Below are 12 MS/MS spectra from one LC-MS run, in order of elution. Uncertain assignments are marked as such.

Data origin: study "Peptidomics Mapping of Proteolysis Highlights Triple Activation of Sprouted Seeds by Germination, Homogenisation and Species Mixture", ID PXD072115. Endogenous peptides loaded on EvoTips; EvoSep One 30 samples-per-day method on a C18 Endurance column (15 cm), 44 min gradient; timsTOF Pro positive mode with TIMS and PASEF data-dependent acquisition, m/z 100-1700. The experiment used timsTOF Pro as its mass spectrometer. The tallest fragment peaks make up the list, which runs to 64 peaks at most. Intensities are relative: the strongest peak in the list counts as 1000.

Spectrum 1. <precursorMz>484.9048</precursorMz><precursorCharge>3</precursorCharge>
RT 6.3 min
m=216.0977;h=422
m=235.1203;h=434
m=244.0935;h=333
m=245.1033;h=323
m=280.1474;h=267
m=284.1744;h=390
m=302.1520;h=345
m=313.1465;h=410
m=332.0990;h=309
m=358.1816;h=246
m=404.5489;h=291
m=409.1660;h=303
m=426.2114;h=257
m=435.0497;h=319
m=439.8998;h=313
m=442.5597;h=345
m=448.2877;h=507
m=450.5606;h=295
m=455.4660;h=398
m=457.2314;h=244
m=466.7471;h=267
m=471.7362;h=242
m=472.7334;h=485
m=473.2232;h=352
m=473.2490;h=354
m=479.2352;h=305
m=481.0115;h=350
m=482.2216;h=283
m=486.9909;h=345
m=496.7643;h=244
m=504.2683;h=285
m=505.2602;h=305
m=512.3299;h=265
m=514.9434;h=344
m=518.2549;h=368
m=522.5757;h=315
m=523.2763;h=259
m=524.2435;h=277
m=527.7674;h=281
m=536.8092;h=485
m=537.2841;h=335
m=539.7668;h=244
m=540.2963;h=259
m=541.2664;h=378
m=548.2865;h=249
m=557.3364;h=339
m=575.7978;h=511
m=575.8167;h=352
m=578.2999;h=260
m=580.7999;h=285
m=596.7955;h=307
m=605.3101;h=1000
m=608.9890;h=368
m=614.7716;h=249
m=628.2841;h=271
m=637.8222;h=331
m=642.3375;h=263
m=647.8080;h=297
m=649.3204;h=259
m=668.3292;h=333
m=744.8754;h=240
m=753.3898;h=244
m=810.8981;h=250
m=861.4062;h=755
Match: unknown

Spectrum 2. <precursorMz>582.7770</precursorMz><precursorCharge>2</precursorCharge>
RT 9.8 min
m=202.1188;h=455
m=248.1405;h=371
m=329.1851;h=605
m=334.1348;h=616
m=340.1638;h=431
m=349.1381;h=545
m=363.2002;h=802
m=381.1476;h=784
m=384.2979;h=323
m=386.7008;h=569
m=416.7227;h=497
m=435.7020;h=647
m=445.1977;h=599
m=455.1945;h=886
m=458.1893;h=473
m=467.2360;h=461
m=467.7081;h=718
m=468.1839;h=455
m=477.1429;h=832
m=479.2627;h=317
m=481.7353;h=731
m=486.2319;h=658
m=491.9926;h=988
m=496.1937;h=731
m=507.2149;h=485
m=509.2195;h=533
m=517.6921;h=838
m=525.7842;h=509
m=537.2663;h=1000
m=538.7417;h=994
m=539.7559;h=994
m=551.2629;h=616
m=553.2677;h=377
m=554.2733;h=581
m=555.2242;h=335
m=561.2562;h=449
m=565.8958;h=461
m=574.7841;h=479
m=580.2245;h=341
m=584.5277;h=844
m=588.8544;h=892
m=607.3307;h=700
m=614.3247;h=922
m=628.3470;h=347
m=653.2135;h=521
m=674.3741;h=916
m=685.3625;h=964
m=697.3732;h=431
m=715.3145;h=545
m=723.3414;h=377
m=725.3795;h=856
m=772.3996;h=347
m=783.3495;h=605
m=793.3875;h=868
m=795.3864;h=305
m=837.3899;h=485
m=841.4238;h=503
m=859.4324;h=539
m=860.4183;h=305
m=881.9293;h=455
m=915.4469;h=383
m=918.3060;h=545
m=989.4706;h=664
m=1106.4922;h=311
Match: ERTLNASSETG
P(correct): 50%
Runners-up: nothing close
Fragment annotation:
- b7++, 386.7008
- b5, 614.3247
- b6, 685.3625
- b7, 772.3996
- b8-H2O, 841.4238
- b8, 859.4324

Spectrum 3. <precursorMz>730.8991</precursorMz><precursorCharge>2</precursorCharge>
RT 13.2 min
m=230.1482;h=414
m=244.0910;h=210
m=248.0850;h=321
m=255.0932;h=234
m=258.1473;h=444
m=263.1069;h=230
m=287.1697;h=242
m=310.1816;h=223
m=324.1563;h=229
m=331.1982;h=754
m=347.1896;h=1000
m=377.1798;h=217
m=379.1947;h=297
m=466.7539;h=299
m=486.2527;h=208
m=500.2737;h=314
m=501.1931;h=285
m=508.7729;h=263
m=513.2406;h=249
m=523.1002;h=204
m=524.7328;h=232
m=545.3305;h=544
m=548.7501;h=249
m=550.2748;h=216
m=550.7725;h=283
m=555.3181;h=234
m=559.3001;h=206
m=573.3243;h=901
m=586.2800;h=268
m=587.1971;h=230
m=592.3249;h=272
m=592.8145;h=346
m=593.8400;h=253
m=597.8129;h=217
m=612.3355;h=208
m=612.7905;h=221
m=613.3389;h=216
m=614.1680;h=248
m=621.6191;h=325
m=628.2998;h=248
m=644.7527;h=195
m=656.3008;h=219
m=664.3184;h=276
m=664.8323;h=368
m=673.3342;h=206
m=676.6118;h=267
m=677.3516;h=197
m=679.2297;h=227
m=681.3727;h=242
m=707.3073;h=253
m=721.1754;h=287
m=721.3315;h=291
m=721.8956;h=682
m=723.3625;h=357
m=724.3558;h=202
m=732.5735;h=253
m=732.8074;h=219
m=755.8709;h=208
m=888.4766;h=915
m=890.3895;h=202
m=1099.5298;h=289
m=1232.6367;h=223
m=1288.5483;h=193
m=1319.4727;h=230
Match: no confident match

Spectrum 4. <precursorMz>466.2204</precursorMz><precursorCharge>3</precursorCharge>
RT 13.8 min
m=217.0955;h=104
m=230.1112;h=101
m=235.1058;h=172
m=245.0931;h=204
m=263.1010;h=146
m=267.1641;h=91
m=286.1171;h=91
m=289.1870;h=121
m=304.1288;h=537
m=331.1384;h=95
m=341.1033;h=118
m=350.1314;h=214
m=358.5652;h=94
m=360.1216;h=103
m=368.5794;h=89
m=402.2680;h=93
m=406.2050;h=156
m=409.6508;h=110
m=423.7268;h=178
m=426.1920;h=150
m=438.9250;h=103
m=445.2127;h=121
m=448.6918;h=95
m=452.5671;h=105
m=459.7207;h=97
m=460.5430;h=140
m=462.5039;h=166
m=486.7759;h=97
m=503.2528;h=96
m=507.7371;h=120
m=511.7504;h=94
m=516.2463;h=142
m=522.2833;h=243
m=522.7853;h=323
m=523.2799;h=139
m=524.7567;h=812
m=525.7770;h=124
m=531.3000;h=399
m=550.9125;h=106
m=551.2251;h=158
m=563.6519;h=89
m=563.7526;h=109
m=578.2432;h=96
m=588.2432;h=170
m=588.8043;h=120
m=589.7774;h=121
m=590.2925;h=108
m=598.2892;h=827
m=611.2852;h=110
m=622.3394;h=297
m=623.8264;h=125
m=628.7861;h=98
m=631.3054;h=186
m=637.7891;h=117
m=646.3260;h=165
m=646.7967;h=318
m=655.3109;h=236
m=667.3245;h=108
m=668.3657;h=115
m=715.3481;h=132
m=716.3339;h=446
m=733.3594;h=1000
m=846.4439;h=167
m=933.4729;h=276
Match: SNFDSLSDRNNK
P(correct): 99%
Runners-up: nothing close
Fragment annotation:
- int(FD-CO), 235.1058
- int(FD), 263.1010
- b3-H2O, 331.1384
- y7++, 423.7268
- precursor-NH3+++, 460.5430
- y9-NH3++, 516.2463
- y9++, 524.7567
- y4, 531.3000
- y10-NH3++, 589.7774
- y10++, 598.2892
- y5, 646.3260
- y11-NH3++, 646.7967
- y11++, 655.3109
- y6-H2O, 715.3481
- y6-NH3, 716.3339
- y6, 733.3594
- y7, 846.4439
- y8, 933.4729

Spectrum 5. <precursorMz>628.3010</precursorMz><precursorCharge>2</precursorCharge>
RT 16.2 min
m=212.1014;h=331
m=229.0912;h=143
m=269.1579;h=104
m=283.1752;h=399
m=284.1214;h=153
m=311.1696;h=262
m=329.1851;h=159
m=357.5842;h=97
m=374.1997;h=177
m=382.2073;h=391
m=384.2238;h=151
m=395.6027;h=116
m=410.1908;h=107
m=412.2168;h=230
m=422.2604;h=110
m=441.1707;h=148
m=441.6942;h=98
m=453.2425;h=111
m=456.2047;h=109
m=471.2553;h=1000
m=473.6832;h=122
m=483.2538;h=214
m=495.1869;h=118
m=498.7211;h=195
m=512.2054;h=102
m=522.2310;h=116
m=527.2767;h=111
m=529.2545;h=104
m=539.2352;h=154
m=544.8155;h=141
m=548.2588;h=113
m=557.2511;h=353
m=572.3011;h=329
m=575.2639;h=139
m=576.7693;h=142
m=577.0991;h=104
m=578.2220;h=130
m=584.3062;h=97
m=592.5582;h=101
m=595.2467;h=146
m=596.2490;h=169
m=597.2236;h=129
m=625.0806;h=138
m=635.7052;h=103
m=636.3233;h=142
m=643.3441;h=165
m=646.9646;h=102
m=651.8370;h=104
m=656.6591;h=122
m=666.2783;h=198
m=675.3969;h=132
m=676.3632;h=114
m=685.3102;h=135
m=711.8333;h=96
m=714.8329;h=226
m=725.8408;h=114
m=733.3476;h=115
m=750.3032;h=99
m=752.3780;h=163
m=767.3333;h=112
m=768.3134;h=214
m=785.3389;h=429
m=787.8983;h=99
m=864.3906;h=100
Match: NNPDATATPGGVAA
P(correct): 99%
Runners-up: nothing close
Fragment annotation:
- int(PGG), 212.1014
- b2, 229.0912
- int(PDA), 284.1214
- int(PGGV), 311.1696
- y5, 374.1997
- int(PGGVA), 382.2073
- b4, 441.1707
- int(PDATA), 456.2047
- y6, 471.2553
- b5-NH3, 495.1869
- b5, 512.2054
- int(PDATAT), 557.2511
- y7, 572.3011
- b6-H2O, 595.2467
- y8, 643.3441
- b7-H2O, 666.2783
- b8-H2O, 767.3333
- b8-NH3, 768.3134
- b8, 785.3389
- b9-H2O, 864.3906

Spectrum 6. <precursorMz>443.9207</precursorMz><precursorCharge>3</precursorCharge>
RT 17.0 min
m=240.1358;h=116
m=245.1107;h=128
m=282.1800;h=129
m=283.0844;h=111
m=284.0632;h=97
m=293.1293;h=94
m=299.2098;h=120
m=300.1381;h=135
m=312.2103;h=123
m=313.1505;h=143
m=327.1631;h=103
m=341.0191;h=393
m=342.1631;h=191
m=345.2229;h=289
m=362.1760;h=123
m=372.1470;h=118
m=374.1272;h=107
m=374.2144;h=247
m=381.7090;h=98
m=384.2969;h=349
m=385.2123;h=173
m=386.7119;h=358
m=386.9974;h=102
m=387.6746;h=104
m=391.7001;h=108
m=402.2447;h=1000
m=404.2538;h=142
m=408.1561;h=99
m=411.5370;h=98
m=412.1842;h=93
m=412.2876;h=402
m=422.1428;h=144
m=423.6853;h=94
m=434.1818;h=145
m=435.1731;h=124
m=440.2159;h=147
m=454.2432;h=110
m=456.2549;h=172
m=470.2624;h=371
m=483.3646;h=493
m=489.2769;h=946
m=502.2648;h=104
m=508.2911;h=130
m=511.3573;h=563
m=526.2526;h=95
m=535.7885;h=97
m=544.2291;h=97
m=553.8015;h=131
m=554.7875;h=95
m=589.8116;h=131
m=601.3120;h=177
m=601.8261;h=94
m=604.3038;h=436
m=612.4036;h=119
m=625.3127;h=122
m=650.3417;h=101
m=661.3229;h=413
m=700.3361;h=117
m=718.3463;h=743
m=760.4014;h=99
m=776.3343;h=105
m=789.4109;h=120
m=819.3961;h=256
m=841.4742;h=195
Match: KVALVTGGDSGIGR
P(correct): 99%
Runners-up: nothing close
Fragment annotation:
- b3-NH3, 282.1800
- b3, 299.2098
- y3, 345.2229
- a4, 384.2969
- y4, 402.2447
- b4, 412.2876
- a5, 483.3646
- y5, 489.2769
- b5, 511.3573
- y6, 604.3038
- b6, 612.4036
- y7, 661.3229
- y8-H2O, 700.3361
- y8, 718.3463
- y9, 819.3961
- b9, 841.4742

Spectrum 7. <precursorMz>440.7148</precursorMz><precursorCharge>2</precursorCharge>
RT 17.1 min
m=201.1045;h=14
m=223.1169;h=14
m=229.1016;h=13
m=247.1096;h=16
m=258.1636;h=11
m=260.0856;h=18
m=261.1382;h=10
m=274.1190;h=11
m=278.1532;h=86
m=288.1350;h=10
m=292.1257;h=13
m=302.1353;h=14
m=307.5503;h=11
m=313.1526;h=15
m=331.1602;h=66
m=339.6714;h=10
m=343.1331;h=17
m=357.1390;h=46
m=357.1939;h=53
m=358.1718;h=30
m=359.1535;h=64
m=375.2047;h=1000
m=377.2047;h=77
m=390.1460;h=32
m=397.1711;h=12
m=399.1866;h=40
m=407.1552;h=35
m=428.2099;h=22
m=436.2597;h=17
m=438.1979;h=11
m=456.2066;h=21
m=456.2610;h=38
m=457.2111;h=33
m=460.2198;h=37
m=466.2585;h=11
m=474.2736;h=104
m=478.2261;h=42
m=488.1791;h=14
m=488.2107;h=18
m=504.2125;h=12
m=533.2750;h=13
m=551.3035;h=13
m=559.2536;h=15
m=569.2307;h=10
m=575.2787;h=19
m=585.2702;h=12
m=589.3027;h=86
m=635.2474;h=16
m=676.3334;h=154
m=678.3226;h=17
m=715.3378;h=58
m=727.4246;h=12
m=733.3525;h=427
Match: FGSDVPMK
P(correct): 99%
Runners-up: nothing close
Fragment annotation:
- int(PM-CO), 201.1045
- int(PM), 229.1016
- int(GSD), 260.0856
- b3-H2O, 274.1190
- y2, 278.1532
- b3, 292.1257
- int(SDV), 302.1353
- y3-H2O, 357.1939
- y7-H2O++, 358.1718
- int(GSDV), 359.1535
- y3, 375.2047
- int(SDVP), 399.1866
- b4, 407.1552
- y4-H2O, 456.2610
- y4, 474.2736
- b5-H2O, 488.2107
- b6-H2O, 585.2702
- y5, 589.3027
- y6, 676.3334
- y7-H2O, 715.3378
- y7, 733.3525

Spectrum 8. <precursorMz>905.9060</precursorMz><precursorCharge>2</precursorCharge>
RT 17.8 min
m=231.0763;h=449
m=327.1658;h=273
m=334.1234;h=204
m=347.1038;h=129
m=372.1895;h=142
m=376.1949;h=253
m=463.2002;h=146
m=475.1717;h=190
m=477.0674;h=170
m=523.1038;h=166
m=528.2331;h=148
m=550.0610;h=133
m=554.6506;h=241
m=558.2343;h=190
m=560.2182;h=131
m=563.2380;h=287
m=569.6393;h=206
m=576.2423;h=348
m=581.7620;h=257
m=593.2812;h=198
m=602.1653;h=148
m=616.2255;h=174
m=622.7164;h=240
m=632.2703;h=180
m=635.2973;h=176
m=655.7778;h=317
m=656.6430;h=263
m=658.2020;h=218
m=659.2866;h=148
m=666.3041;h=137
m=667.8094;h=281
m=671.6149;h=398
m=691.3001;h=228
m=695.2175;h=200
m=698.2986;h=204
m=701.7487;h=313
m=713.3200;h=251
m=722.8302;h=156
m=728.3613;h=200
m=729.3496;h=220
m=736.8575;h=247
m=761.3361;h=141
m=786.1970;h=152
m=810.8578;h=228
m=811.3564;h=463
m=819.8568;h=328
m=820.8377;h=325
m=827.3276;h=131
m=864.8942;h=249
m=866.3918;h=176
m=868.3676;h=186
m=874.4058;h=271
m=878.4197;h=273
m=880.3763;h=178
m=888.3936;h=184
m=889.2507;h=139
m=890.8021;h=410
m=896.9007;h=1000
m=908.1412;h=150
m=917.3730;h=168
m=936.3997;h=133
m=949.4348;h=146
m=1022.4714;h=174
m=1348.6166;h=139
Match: no confident match

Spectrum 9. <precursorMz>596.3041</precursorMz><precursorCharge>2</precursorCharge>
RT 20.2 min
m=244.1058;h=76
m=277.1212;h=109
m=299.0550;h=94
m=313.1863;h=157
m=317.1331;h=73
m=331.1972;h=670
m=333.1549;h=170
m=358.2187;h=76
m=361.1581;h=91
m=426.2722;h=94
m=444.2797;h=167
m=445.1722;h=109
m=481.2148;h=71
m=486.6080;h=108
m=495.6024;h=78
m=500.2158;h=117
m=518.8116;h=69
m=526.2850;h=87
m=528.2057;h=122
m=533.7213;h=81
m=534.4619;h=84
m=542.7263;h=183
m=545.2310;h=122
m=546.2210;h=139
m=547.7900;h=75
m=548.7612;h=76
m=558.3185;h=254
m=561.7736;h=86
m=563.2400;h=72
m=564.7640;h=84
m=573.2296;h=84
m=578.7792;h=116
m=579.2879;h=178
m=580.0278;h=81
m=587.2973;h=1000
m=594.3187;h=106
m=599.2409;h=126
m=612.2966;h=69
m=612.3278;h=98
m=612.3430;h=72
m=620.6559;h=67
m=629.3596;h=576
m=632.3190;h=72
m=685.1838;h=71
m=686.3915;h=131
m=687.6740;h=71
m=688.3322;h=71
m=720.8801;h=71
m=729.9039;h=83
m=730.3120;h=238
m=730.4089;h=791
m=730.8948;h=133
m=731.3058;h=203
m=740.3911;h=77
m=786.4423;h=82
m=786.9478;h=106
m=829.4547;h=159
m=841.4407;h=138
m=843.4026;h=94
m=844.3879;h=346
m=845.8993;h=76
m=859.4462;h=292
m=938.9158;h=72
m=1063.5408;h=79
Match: QGFETANLPSK
P(correct): 99%
Runners-up: nothing close
Fragment annotation:
- y3-H2O, 313.1863
- y3, 331.1972
- b3, 333.1549
- y4-H2O, 426.2722
- y4, 444.2797
- b4-NH3, 445.1722
- b5-H2O, 545.2310
- b5-NH3, 546.2210
- y5, 558.3185
- b5, 563.2400
- precursor-H2O++, 587.2973
- y6-NH3, 612.3278
- y6, 629.3596
- b7-H2O, 730.3120
- y7, 730.4089
- b7-NH3, 731.3058
- y8-H2O, 841.4407
- b8-H2O, 843.4026
- b8-NH3, 844.3879
- y8, 859.4462
- y10, 1063.5408

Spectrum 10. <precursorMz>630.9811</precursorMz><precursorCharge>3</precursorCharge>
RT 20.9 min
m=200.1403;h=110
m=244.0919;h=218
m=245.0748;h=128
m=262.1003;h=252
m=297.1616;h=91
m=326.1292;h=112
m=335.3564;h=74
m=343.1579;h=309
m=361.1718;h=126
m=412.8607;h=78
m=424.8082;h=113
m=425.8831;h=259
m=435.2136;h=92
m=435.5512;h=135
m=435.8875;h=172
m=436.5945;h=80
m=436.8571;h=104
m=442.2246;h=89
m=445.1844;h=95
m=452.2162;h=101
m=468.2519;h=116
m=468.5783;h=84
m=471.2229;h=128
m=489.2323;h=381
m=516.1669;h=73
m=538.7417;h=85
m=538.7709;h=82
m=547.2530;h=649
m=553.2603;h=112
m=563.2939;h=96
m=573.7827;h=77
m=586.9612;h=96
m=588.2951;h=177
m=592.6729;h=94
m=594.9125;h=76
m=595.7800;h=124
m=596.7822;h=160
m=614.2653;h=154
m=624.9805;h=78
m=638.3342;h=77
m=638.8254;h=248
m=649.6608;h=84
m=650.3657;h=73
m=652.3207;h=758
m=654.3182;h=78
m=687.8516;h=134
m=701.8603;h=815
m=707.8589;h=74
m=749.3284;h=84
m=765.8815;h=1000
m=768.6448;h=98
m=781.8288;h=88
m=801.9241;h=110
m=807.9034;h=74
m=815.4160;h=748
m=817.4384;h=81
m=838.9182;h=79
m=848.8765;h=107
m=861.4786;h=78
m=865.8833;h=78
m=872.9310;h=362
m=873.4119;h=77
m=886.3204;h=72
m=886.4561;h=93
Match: VKKPIENM[Oxidation]TSSGNQVDQ
P(correct): 90%
Runners-up: nothing close
Fragment annotation:
- y2-H2O, 244.0919
- y2-NH3, 245.0748
- y2, 262.1003
- y3-H2O, 343.1579
- y3, 361.1718
- y4-H2O, 471.2229
- y4, 489.2323
- precursor-H2O+++, 624.9805
- b13++, 701.8603
- b14++, 765.8815
- b15++, 815.4160
- b16++, 872.9310

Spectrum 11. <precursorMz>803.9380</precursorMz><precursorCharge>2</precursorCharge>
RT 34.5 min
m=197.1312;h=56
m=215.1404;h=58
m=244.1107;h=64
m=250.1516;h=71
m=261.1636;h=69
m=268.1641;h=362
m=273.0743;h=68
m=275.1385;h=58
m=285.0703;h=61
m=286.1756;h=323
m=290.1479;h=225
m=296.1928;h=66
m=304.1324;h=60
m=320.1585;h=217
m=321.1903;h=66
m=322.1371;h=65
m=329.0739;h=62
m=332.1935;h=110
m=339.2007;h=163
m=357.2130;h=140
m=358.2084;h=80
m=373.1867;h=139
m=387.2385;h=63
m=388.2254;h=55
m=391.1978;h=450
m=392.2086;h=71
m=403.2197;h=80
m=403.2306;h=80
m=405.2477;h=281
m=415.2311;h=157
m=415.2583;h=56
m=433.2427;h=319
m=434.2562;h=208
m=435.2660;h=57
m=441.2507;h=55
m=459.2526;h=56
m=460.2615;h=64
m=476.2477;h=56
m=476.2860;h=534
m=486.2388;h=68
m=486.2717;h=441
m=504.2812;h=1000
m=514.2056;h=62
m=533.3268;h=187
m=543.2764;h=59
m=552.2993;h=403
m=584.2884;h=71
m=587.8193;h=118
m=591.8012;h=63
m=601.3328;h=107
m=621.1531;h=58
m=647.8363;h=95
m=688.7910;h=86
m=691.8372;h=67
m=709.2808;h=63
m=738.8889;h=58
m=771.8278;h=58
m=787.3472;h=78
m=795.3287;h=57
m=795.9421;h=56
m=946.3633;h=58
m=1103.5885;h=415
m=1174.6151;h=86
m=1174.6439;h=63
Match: LTAFAPDASSIVSSIK
P(correct): 90%
Runners-up: nothing close
Fragment annotation:
- b2-H2O, 197.1312
- b2, 215.1404
- b3-H2O, 268.1641
- b3, 286.1756
- int(AFA), 290.1479
- int(TAF), 320.1585
- int(TAFA), 391.1978
- a4, 405.2477
- b4-H2O, 415.2311
- b4, 433.2427
- y4, 434.2562
- a5, 476.2860
- b5-H2O, 486.2717
- b5, 504.2812
- y5, 533.3268
- y11++, 552.2993
- y12++, 587.8193
- b6, 601.3328
- y15-NH3++, 738.8889
- y11, 1103.5885
- y12, 1174.6439

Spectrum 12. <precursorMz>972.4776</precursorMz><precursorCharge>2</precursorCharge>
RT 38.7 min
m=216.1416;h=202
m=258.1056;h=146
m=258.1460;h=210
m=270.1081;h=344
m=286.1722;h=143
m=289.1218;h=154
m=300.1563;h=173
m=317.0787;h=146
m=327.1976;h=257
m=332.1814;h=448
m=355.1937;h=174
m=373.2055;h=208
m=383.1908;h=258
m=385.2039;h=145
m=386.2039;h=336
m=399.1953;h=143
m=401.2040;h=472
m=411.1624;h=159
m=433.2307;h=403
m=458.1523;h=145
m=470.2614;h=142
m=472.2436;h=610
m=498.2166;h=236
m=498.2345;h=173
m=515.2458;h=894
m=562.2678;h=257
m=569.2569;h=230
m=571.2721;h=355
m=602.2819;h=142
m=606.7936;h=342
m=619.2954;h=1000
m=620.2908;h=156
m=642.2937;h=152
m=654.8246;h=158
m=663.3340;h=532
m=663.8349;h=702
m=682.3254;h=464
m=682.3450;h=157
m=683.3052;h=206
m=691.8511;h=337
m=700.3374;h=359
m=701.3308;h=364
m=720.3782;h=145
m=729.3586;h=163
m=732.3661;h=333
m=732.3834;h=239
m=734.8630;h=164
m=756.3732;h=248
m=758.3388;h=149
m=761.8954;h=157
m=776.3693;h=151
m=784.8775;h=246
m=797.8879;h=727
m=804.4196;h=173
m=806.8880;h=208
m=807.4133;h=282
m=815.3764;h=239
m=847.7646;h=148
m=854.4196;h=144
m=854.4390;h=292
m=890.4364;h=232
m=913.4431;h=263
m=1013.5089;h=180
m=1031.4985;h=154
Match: GVTQEGQGGVLDAIGETIAE
P(correct): 99%
Runners-up: nothing close
Fragment annotation:
- b3, 258.1460
- int(LDA), 300.1563
- y3, 332.1814
- b4, 386.2039
- int(IGET), 401.2040
- y4, 433.2307
- b5-NH3, 498.2166
- b5, 515.2458
- y5, 562.2678
- y6, 619.2954
- b7-H2O, 682.3254
- b7-NH3, 683.3052
- b7, 700.3374
- y7, 732.3834
- b10, 913.4431
- y10-H2O, 1013.5089